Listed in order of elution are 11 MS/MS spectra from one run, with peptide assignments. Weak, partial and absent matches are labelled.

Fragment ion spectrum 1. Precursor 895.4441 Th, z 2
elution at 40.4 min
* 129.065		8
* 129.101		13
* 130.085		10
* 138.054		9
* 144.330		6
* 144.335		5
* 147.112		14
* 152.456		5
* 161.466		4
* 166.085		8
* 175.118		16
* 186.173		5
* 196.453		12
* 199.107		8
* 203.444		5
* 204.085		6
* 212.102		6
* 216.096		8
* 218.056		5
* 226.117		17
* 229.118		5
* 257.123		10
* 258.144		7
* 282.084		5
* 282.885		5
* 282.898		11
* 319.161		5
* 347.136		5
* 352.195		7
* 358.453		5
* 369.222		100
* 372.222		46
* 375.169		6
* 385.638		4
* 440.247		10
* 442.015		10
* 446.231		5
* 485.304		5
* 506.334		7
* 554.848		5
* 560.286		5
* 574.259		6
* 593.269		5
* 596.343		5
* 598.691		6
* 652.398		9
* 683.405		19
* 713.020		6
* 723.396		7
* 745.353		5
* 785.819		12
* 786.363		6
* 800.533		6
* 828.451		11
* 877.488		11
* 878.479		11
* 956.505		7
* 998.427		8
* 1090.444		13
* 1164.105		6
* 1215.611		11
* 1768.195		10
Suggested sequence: VM(+15.99)QQAMQQSQQLPQK picked at isotope +1
Match probability: 99%
Chemical formula: C73H125N23O25S2 | Calculated mass: 1787.8658 Da | Share of listed intensity explained: 23% | Source protein: Splicing factor 3A subunit 1 (SF3A1, A0A671UT06) | Species: Sparus aurata | Observed mass: 1788.874 Da (M+1 peak)
Interpreted peaks: 129.101: y1-H2O | 130.085: y1-NH3 | 147.112: y1 | 258.144: y2-NH3 | 372.222: y3 | 375.169: b3 | 485.304: y4 | 574.259: b5 | 596.343: y5-NH3 | 828.451: y7 | 956.505: y8 | 1215.611: y10

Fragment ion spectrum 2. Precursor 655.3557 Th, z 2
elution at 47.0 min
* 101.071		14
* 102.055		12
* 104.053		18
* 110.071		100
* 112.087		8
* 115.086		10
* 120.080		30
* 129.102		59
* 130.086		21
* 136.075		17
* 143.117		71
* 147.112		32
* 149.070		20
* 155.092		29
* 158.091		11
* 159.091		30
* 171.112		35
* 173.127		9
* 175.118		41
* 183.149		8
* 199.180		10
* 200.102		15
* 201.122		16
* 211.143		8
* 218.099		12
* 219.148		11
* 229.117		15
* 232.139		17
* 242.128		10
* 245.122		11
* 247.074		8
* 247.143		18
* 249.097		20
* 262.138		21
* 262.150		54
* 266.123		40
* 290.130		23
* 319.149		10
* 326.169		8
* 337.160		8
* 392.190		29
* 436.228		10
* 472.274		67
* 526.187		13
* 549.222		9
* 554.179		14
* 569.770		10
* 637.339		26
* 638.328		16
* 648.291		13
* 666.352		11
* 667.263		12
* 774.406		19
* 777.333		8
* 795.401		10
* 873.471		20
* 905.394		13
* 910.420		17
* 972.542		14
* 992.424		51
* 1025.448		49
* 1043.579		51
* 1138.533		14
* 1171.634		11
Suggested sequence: HQAVVANVLDSR picked at isotope +1
Match probability: 99%
Chemical formula: C55H93N19O18 | Calculated mass: 1307.6946 Da | Share of listed intensity explained: 31% | Source protein: Phosphopantothenate--cysteine ligase (PPCS, A0A671W681) | Species: Sparus aurata | Observed mass: 1308.697 Da (M+1 peak)
Interpreted peaks: 101.071: imm(Q) | 110.071: imm(H) | 112.087: imm(R-NH3) | 158.091: y1-NH3 | 175.118: y1 | 245.122: y2-NH3 | 249.097: b2-NH3 | 262.150: y2 | 266.123: b2 | 319.149: b3-H2O | 337.160: b3 | 436.228: b4 | 774.406: y7 | 873.471: y8 | 972.542: y9 | 1043.579: y10 | 1171.634: y11

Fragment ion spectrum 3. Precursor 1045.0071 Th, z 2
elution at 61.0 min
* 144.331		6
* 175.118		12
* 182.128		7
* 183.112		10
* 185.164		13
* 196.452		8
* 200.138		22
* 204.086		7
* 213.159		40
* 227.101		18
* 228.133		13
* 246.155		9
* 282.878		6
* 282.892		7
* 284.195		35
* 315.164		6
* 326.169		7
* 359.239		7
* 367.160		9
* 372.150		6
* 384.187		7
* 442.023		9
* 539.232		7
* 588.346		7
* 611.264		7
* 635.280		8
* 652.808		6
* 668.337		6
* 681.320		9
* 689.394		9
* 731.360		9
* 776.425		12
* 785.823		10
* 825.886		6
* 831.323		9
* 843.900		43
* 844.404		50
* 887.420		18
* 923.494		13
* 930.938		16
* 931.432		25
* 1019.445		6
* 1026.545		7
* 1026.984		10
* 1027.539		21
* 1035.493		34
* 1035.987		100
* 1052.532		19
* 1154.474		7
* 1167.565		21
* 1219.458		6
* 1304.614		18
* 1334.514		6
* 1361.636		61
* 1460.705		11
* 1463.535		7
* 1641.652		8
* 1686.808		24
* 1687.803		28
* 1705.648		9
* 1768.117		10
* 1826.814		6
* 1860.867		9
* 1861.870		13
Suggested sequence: QVSSPEVGHDEFSTQTLAR picked at isotope +1
Match probability: 99%
Chemical formula: C88H138N26O33 | Calculated mass: 2086.9920 Da | Share of listed intensity explained: 69% | Source protein: Spectrin beta chain (SPTBN2, A0A671YL46) | Species: Sparus aurata | Observed mass: 2088.000 Da (M+1 peak)
Interpreted peaks: 175.118: y1 | 200.138: a2 | 227.101: int. PE | 228.133: b2 | 246.155: y2 | 315.164: b3 | 326.169: int. PEV | 359.239: y3 | 384.187: b4-H2O | 588.346: y5 | 611.264: b6-NH3 | 635.280: int. PEVGHD | 652.808: y11++ | 681.320: y12++ | 689.394: y6 | 776.425: y7 | 843.900: y15++ | 844.404: y15++ 13C | 887.420: y16++ | 923.494: y8 | 930.938: y17++ | 931.432: y17++ 13C | 1019.445: b10-NH3 | 1035.493: prec-H2O++ | 1035.987: prec-NH3++ | 1052.532: y9 | 1167.565: y10 | 1304.614: y11 | 1361.636: y12 | 1460.705: y13 | 1686.808: y15 | 1687.803: y15 13C | 1860.867: y17 | 1861.870: y17 13C

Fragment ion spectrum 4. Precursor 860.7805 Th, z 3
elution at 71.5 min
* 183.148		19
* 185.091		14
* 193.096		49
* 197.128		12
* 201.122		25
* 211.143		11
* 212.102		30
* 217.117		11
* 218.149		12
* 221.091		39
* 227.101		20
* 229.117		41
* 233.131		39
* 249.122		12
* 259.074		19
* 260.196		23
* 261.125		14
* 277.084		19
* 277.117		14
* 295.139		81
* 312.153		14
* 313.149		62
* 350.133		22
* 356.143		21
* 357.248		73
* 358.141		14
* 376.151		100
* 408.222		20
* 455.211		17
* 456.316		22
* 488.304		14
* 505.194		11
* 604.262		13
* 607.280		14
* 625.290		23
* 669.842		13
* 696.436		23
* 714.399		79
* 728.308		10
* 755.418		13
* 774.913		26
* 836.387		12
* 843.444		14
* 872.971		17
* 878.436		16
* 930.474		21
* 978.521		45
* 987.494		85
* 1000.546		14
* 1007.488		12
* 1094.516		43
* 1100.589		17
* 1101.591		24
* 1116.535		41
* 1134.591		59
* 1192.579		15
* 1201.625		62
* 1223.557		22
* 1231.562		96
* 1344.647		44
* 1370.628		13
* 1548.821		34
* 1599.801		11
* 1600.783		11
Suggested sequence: PSQPSQPNPVPLHPETSTTEVPIK
Match probability: 90%
Chemical formula: C114H182N30O38 | Calculated mass: 2579.3231 Da | Share of listed intensity explained: 33% | Source protein: ASPSCR1 tether for SLC2A4, UBX domain containing (aspscr1, A0A671TLF3) | Species: Sparus aurata | Observed mass: 2579.320 Da
Interpreted peaks: 185.091: b2 | 260.196: y2 | 295.139: b3-H2O | 313.149: b3 | 357.248: y3 | 408.222: int. PNPV | 456.316: y4 | 607.280: b6-H2O | 625.290: b6 | 669.842: y12++ | 774.913: y14++ | 836.387: b8 | 872.971: y16++ | 978.521: y18++ | 1134.591: y21++ | 1201.625: y11 | 1548.821: y14

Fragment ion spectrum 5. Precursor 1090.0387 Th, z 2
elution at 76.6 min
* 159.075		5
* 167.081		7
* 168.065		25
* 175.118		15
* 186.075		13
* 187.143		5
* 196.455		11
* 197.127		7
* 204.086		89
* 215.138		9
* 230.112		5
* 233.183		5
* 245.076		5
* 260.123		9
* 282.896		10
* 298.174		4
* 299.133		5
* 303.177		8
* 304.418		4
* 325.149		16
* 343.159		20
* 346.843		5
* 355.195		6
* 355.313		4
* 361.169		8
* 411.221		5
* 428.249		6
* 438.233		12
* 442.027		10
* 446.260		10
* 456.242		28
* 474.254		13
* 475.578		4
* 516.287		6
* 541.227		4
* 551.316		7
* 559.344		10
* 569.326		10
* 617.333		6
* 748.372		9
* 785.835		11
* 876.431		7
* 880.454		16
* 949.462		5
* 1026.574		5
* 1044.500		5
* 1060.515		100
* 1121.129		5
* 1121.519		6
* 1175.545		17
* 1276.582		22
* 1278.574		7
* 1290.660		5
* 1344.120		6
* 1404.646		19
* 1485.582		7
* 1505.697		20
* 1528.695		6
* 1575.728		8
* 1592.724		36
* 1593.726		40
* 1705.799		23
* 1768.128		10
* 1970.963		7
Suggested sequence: TGTTILSTQTDPSQMTNVQR
Match probability: 99%
Chemical formula: C88H151N27O35S | Calculated mass: 2178.0587 Da | Share of listed intensity explained: 55% | Source protein: Junction plakoglobin a (JUP, A0A671TTF4) | Species: Sparus aurata | Observed mass: 2178.063 Da
Interpreted peaks: 159.075: b2 | 175.118: y1 | 187.143: int. TI-CO | 197.127: int. TI-H2O | 215.138: int. TI | 230.112: int. TQ | 260.123: b3 | 303.177: y2 | 343.159: b4-H2O | 361.169: b4 | 446.260: a5 | 456.242: b5-H2O | 474.254: b5 | 516.287: y4 | 569.326: b6-H2O | 617.333: y5 | 748.372: y6 | 876.431: y7 | 1060.515: y9 | 1175.545: y10 | 1276.582: y11 | 1404.646: y12 | 1505.697: y13 | 1592.724: y14 | 1593.726: y14 13C | 1705.799: y15

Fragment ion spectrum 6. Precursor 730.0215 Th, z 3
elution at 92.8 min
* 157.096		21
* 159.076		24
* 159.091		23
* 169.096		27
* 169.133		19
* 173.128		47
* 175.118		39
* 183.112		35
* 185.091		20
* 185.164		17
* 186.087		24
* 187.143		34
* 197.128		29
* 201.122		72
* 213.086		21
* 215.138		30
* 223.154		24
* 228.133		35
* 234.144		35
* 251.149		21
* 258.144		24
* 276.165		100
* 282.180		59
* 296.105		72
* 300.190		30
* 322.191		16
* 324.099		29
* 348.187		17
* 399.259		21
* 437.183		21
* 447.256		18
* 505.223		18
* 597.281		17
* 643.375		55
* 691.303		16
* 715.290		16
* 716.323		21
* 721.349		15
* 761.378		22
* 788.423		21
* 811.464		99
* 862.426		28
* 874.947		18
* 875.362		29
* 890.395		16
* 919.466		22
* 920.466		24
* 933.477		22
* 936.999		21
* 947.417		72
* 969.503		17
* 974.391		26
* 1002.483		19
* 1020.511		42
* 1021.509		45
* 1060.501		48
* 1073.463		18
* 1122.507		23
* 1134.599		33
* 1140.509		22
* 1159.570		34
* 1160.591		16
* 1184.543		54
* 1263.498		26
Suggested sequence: SPPADTFSSDEELPAPVVSNK picked at isotope +1
Match probability: 90%
Chemical formula: C95H147N23O36 | Calculated mass: 2186.0379 Da | Share of listed intensity explained: 15% | Source protein: Thymopoietin b (TMPO, A0A671VAU6) | Species: Sparus aurata | Observed mass: 2187.043 Da (M+1 peak)
Interpreted peaks: 157.096: a2 | 185.091: b2 | 322.191: y6++ | 348.187: y3 | 447.256: y4 | 643.375: y6 | 716.323: b7 | 811.464: y8 | 1263.498: b12

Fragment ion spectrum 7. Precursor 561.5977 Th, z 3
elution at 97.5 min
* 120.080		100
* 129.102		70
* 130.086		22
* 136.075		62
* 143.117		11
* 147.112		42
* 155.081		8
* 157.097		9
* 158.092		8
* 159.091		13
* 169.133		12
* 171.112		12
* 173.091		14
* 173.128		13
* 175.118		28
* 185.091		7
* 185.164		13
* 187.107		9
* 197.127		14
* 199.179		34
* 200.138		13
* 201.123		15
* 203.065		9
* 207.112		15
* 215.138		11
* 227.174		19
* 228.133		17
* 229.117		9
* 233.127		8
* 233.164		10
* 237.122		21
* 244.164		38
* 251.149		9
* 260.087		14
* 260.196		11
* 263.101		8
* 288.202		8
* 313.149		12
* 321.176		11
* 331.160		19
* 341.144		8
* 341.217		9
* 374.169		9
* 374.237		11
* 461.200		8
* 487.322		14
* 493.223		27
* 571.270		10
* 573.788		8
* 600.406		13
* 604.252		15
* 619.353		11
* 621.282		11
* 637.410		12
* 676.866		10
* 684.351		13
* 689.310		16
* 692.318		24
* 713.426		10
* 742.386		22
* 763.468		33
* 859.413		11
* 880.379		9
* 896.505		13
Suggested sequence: SPFEVEIGMAQGDSSK picked at isotope +1
Match probability: 99%
Chemical formula: C71H112N18O27S | Calculated mass: 1680.7665 Da | Share of listed intensity explained: 37% | Source protein: Filamin A (flna, A0A671TIY6) | Species: Sparus aurata | Observed mass: 1681.771 Da (M+1 peak)
Interpreted peaks: 120.080: imm(F) | 129.102: y1-H2O | 130.086: y1-NH3 | 147.112: y1 | 157.097: a2 | 185.091: b2 | 260.087: int. GDS | 321.176: y3 | 374.169: int. PFE | 461.200: b4 | 493.223: y5 | 604.252: y6-NH3 | 621.282: y6 | 689.310: b6 | 692.318: y7 | 859.413: b8 | 880.379: y9

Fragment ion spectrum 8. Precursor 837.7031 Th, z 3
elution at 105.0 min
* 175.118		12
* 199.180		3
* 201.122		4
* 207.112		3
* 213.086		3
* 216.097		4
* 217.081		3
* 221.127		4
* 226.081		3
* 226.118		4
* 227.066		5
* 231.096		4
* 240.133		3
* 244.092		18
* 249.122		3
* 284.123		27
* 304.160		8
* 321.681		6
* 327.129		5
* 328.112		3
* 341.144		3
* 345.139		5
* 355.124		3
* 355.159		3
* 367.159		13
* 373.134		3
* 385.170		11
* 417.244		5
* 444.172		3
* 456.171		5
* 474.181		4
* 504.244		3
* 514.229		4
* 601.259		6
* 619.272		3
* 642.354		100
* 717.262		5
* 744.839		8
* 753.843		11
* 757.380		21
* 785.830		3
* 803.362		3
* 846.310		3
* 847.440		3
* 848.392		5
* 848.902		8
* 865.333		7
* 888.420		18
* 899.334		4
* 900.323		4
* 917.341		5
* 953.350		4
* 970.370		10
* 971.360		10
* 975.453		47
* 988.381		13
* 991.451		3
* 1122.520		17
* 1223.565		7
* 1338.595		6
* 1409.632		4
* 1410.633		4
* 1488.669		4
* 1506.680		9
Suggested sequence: DQTENEEAAP(+15.99)ADTFSMDPQLER picked at isotope +1
Match probability: 90%
Chemical formula: C102H156N28O44S | Calculated mass: 2509.0551 Da | Share of listed intensity explained: 74% | Source protein: Dynamin-2 (DNM2, A0A671YUL6) | Species: Sparus aurata | Observed mass: 2510.087 Da (M+1 peak)
Interpreted peaks: 175.118: y1 | 213.086: int. DP | 216.097: a2 | 217.081: int. DT | 221.127: int. TF-CO | 226.081: b2-H2O | 226.118: int. PQ | 227.066: b2-NH3 | 231.096: int. TE | 244.092: b2 | 249.122: int. TF | 304.160: y2 | 321.681: y5++ | 327.129: b3-H2O | 328.112: b3-NH3 | 341.144: int. DPQ | 345.139: b3 | 355.124: int. ENE-H2O | 373.134: int. ENE | 385.170: int. EAAP(+15.99) | 417.244: y3 | 444.172: int. NEEA | 456.171: b4-H2O | 474.181: b4 | 642.354: y5 | 717.262: b6 | 757.380: y6 | 846.310: b7 | 888.420: y7 | 899.334: b8-H2O | 900.323: b8-NH3 | 917.341: b8 | 970.370: b9-H2O | 971.360: b9-NH3 | 975.453: y8 | 988.381: b9 | 1122.520: y9 | 1223.565: y10 | 1338.595: y11 | 1409.632: y12 | 1410.633: y12 13C

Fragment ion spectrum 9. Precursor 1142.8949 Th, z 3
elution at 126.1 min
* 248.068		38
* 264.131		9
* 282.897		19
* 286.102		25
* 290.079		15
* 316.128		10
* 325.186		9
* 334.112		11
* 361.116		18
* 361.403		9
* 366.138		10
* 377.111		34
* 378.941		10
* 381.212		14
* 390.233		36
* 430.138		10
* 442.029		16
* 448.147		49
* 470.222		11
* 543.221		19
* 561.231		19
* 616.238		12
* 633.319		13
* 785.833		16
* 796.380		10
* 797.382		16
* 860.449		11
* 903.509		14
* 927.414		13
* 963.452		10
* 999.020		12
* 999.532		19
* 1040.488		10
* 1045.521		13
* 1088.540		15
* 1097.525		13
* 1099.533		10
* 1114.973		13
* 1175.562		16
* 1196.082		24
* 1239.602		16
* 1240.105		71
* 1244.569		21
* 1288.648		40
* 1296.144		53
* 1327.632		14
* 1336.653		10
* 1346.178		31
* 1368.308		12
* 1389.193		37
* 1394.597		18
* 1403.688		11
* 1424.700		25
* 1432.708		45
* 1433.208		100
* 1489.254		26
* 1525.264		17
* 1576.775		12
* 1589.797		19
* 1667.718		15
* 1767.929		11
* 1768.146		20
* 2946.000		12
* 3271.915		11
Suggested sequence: SC(+57.02)EALSSVLSSQSSSLRELDLSNNNLQDSGVK picked at isotope +2
Match probability: 45%
Also possible: SC(+57.02)EALSSVISSQSSSLRELDLSNNNLQDSGVK picked at isotope +2 [45%]
Mass alone cannot separate the I and L versions.
Observed mass: 3425.663 Da (M+2 peak)
Interpreted peaks for the first candidate: 248.068: b2 | 290.079: int. C(+57.02)E | 361.116: int. C(+57.02)EA | 377.111: b3 | 390.233: y4 | 430.138: b4-H2O | 448.147: b4 | 543.221: b5-H2O | 561.231: b5 | 633.319: y6 | 860.449: y8 | 1175.562: y11 | 1196.082: y22++ | 1239.602: y23++ | 1240.105: y23++ 13C | 1288.648: y12 | 1296.144: y24++ | 1389.193: y26++ | 1432.708: y27++ | 1433.208: y27++ 13C | 1489.254: y28++

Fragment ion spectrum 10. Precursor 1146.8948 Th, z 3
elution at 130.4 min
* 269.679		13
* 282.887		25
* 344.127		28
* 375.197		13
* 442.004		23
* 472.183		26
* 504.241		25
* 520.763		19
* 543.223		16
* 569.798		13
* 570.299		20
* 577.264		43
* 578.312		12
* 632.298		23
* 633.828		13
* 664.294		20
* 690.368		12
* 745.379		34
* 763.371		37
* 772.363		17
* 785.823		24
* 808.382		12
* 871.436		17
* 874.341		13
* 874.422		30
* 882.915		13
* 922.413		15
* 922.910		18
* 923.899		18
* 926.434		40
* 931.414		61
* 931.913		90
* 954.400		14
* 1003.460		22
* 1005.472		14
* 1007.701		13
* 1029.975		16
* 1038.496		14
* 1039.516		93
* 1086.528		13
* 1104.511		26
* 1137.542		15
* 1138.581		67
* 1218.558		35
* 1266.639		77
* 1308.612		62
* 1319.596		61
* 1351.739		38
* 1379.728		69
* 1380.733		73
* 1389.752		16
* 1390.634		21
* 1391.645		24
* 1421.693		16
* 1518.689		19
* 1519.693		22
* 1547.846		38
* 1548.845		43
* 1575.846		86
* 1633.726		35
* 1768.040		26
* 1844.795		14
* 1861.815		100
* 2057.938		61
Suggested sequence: YTQRVDYIVQLPVPMDQATNTEELQEAER picked at isotope +2
Match probability: 99%
Chemical formula: C148H234N40O52S | Calculated mass: 3435.6616 Da | Share of listed intensity explained: 76% | Source protein: Ubiquitin carboxyl-terminal hydrolase (USP5, A0A671YHY2) | Species: Sparus aurata | Observed mass: 3437.663 Da (M+2 peak)
Interpreted peaks: 344.127: int. PMD | 375.197: y3 | 472.183: int. PMDQ | 504.241: y4 | 543.223: int. PMDQA | 569.798: b9++ | 570.299: b9++ 13C | 632.298: y5 | 633.828: b10++ | 690.368: b11++ | 745.379: y6 | 763.371: b6 | 874.422: y7 | 922.413: y16-H2O++ | 922.910: y16-NH3++ | 926.434: b7 | 931.414: y16++ | 931.913: y16++ 13C | 1003.460: y8 | 1039.516: b8 | 1104.511: y9 | 1138.581: b9 | 1218.558: y10 | 1266.639: b10 | 1319.596: y11 | 1351.739: a11 | 1379.728: b11 | 1380.733: b11 13C | 1390.634: y12 | 1391.645: y12 13C | 1518.689: y13 | 1519.693: y13 13C | 1547.846: a13 | 1548.845: a13 13C | 1575.846: b13 | 1633.726: y14 | 1844.795: y16-NH3 | 1861.815: y16 | 2057.938: y18

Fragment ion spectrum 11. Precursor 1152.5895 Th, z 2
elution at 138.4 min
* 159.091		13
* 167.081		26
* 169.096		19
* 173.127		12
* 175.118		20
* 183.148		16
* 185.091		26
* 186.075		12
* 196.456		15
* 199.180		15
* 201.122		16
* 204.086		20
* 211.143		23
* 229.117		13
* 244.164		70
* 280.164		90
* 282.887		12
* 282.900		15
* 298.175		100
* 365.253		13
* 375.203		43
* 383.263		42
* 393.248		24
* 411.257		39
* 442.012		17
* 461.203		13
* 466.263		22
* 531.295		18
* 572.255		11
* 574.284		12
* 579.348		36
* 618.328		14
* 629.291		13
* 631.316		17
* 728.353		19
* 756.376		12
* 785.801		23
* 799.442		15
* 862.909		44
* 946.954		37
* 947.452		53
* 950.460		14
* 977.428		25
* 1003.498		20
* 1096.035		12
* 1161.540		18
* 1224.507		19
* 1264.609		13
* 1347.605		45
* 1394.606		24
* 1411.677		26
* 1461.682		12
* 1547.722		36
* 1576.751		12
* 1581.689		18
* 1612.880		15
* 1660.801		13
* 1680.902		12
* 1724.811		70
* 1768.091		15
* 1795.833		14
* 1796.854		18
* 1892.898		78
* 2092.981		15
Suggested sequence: IPSLPAPTDFLSNSGTSSGVMPK picked at isotope +1
Match probability: 99%
Chemical formula: C101H163N25O34S | Calculated mass: 2302.1515 Da | Share of listed intensity explained: 64% | Source protein: Enhancer of mRNA-decapping protein 4 (EDC4, A0A671V9L7) | Species: Sparus aurata | Observed mass: 2303.164 Da (M+1 peak)
Interpreted peaks: 167.081: int. PS-H2O | 169.096: int. PA | 173.127: int. SL-CO | 183.148: a2 | 185.091: int. PS | 201.122: int. SL | 211.143: b2 | 244.164: y2 | 280.164: b3-H2O | 298.175: b3 | 375.203: y3 | 383.263: a4 | 393.248: b4-H2O | 411.257: b4 | 461.203: int. PTDF | 466.263: int. PSLPA | 531.295: y5 | 574.284: int. PTDFL | 579.348: b6 | 618.328: y6 | 629.291: int. PAPTDF | 862.909: y17++ | 946.954: y19++ | 947.452: y19++ 13C | 950.460: y10 | 1003.498: y20++ | 1264.609: y13 | 1411.677: y14 | 1724.811: y17 | 1795.833: y18 | 1892.898: y19

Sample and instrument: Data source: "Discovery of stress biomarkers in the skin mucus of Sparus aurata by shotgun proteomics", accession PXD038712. The sample originates from Sparus aurata. Sample conditions: material: skin mucus; treatment: hypoxia. The protease here was trypsin. MS instrument: Q Exactive.